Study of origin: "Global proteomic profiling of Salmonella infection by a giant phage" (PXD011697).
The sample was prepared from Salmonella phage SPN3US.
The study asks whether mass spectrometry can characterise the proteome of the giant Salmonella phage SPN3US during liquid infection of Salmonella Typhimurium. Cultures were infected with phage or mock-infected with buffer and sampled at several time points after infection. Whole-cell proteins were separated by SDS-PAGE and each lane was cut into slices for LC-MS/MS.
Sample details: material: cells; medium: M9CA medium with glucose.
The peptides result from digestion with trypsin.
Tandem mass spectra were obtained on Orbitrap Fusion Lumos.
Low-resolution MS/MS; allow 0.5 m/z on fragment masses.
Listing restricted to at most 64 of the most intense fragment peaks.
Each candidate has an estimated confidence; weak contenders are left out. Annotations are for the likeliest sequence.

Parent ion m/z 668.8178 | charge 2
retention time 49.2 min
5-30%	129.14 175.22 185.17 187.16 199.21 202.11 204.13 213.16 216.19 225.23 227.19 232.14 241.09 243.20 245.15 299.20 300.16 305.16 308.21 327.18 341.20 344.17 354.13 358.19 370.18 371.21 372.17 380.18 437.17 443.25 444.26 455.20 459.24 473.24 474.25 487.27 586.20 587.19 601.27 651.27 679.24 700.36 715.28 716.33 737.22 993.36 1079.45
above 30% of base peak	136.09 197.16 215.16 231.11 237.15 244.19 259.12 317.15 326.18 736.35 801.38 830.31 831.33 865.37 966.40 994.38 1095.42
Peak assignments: {"y2 +PK": 244.19, "y3 +N": 358.19, "y4 +D": 473.24, "y5 +I": 586.20, "y6 +E": 715.28, "y7 +D": 830.31, "y8 +Y": 993.36, "b2 +EL": 243.20, "b3 +T": 344.17, "y1-H2O": 129.14, "y2-NH3": 227.19, "y3-NH3": 341.20, "y4-H2O": 455.20, "b2-H2O": 225.23, "b3-H2O": 326.18, "a2": 215.16, "imm. Y": 136.09}
Putative peptide: ELTYDEIDNPK
Assignment confidence: near certain, 99%
Lower-ranked matches: nothing close
Modified residues: none; Monoisotopic mass: 1335.6194 Da; Precursor error: +1.2 ppm; Intensity explained: 30%; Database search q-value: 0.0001; Organism: Salmonella phage; Observed mass: 1335.621 Da